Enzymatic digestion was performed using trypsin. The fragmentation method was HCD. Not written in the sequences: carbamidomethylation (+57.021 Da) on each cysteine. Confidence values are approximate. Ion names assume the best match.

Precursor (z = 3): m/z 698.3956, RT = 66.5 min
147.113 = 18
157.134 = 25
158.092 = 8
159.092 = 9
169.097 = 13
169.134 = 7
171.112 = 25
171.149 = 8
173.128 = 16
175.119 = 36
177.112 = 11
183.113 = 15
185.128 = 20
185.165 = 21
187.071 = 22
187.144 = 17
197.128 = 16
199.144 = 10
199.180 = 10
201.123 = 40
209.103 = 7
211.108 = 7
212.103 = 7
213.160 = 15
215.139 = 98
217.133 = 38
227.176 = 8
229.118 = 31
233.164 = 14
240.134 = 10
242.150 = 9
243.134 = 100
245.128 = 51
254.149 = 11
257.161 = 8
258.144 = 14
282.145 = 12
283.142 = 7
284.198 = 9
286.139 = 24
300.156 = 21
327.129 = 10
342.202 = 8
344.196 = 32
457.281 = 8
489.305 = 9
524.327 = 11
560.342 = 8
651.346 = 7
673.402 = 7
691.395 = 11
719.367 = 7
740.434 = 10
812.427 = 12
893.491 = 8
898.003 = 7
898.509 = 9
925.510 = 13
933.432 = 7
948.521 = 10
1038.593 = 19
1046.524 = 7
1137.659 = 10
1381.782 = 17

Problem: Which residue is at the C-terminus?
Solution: K = lysine.

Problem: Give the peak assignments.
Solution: 147.113 y1+, 489.305 y4+, 560.342 y5+, 812.427 y7+, 925.510 y8+, 1038.593 y9+, 1137.659 y10+, 1381.782 y12+, 691.395 y12++, 243.134 b2+, 342.202 b3+, 257.161 y2-H2O+, 258.144 y2-NH3+, 215.139 a2+, 242.150 internal GLA, 282.145 internal EGL-H2O, 286.139 internal VEG, 300.156 internal EGL, 344.196 internal PFV, 457.281 internal PFVL

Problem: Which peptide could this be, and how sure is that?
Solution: LEVEGLAPFVLLDHATLQK
How sure: very strong, 99%
Also possible: n/a